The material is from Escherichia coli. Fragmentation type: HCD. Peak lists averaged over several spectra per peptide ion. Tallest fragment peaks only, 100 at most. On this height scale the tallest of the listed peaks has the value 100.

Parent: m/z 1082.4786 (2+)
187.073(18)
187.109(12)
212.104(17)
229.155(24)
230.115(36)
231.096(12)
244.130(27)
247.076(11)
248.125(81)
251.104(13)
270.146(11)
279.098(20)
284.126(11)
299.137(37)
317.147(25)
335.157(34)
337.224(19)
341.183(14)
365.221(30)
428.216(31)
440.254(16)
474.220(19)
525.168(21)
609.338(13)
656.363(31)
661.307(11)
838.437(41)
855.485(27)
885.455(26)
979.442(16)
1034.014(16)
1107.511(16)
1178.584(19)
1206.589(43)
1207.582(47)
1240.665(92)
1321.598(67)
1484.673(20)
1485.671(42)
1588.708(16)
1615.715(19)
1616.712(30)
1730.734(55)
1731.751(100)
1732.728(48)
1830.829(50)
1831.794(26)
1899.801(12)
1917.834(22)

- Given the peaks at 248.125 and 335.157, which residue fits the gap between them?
  Measured gap 87.032 versus residue mass 87.032: a match to serine (S).

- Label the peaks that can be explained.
  - 1731.751: b15 M+1
- 248.125: y2
- 1321.598: b12
- 1730.734: b15
- 1732.728: b15 M+2
- 1207.582: b11 M+1
- 1206.589: b11
- 230.115: y2-H2O
- 335.157: y3
- 1616.712: b14 M+1
- 317.147: y3-H2O
- 525.168: int(DYMD)
- 1484.673: b13
- 1615.715: b14
- 474.220: b5
- 1178.584: a11
- 187.073: b2
- 1107.511: b10
- 979.442: b9
- 231.096: y2-NH3
- 1899.801: b17-NH3
- 661.307: b12++

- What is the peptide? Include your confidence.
  * GESSLFSRDQVDYMDVSTQ (0.99)

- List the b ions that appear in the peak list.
  b2, b5, b9, b10, b11, b12, b13, b14 and b15.